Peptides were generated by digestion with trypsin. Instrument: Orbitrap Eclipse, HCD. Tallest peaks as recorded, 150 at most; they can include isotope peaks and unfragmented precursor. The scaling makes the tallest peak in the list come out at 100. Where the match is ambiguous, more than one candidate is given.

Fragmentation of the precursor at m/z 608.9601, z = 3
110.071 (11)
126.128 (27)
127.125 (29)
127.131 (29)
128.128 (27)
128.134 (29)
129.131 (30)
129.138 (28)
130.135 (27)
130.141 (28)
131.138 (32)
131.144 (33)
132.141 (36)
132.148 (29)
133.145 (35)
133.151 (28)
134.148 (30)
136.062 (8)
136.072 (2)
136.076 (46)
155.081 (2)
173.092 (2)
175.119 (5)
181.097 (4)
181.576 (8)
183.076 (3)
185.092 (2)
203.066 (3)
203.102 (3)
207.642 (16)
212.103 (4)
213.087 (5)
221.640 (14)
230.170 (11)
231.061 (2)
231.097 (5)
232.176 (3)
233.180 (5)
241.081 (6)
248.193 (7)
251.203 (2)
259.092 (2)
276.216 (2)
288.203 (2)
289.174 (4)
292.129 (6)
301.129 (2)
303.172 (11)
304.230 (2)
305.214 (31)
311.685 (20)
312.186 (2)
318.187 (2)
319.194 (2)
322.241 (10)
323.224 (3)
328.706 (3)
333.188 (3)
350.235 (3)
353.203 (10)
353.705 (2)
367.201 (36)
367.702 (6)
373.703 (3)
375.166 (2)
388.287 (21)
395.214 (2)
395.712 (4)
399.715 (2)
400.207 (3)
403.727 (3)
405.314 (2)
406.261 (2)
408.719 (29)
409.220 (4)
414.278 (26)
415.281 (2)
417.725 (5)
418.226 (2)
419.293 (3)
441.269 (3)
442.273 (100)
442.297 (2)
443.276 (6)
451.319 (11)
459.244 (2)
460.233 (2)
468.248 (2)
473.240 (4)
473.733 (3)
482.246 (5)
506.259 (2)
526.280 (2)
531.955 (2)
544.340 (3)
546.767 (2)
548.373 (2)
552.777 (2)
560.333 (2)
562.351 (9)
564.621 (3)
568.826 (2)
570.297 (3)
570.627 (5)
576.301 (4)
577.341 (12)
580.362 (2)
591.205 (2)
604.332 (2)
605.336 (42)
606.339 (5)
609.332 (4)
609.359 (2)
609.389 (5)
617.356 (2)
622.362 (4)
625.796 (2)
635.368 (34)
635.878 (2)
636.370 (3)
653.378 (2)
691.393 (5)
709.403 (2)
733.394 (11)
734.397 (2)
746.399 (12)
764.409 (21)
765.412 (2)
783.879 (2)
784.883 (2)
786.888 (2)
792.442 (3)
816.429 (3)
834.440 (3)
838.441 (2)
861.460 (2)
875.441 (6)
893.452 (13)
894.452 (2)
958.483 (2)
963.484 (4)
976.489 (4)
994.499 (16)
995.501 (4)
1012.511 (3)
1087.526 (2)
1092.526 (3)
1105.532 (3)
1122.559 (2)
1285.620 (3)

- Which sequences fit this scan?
  [+304.2071]-HYQTEEK[+304.2071]S[+79.9663]D - 99%

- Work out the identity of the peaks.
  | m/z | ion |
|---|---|
| 442.273 | b1 |
| 221.640 | b1²⁺ |
| 605.336 | b2 |
| 303.172 | b2²⁺ |
| 733.394 | b3 |
| 367.201 | b3²⁺ |
| 834.440 | b4 |
| 417.725 | b4²⁺ |
| 963.484 | b5 |
| 482.246 | b5²⁺ |
| 1092.526 | b6 |
| 546.767 | b6²⁺ |
| 203.066 | y2-H3PO4 |
| 635.368 | y3-H3PO4 |
| 318.187 | y3-H3PO4²⁺ |
| 764.409 | y4-H3PO4 |
| 893.452 | y5-H3PO4 |
| 994.499 | y6-H3PO4 |
| 1122.559 | y7-H3PO4 |
| 1285.620 | y8-H3PO4 |
| 816.429 | b4-H2O |
| 408.719 | b4-H2O²⁺ |
| 473.240 | b5-H2O²⁺ |
| 473.733 | b5-NH3²⁺ |
| 414.278 | a1 |
| 577.341 | a2 |
| 576.301 | precursor-H3PO4³⁺ |
| 203.102 | internal-TE-CO |
| 213.087 | internal-TE-H2O |
| 231.097 | internal-TE |
| 241.081 | internal-EE-H2O |
| 259.092 | internal-EE |
| 292.129 | internal-YQ |
| 544.340 | internal-EK[+304.2071]-H2O |
| 562.351 | internal-EK[+304.2071] |
| 691.393 | internal-EEK[+304.2071] |
| 792.442 | internal-TEEK[+304.2071] |
| 110.071 | imm H |
| 136.076 | imm Y |
| 305.214 | cleaved tag |
| 126.128 | reporter |
| 127.125 | reporter |
| 127.131 | reporter |
| 128.128 | reporter |
| 128.134 | reporter |
| 129.131 | reporter |
| 129.138 | reporter |
| 130.135 | reporter |
| 130.141 | reporter |
| 131.138 | reporter |
| 131.144 | reporter |
| 132.141 | reporter |
| 132.148 | reporter |
| 133.145 | reporter |
| 133.151 | reporter |
| 134.148 | reporter |
| 367.702 | b3²⁺ M+1 |
| 409.220 | b4-H2O²⁺ M+1 |
| 415.281 | a1 M+1 |
| 418.226 | b4²⁺ M+1 |
| 443.276 | b1 M+1 |
| 606.339 | b2 M+1 |
| 636.370 | y3-H3PO4 M+1 |
| 734.397 | b3 M+1 |
| 765.412 | y4-H3PO4 M+1 |
| 894.452 | y5-H3PO4 M+1 |
| 995.501 | y6-H3PO4 M+1 |

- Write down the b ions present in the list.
  b1, b2, b3, b4, b5 and b6.

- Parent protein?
  General transcription factor IIF subunit 2 (Gtf2f2, Q8R0A0), residues 241 to 249.

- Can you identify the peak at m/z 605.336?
  The signal at m/z 605.336 corresponds to b2, namely the first 2 residues (HY), charge 1+.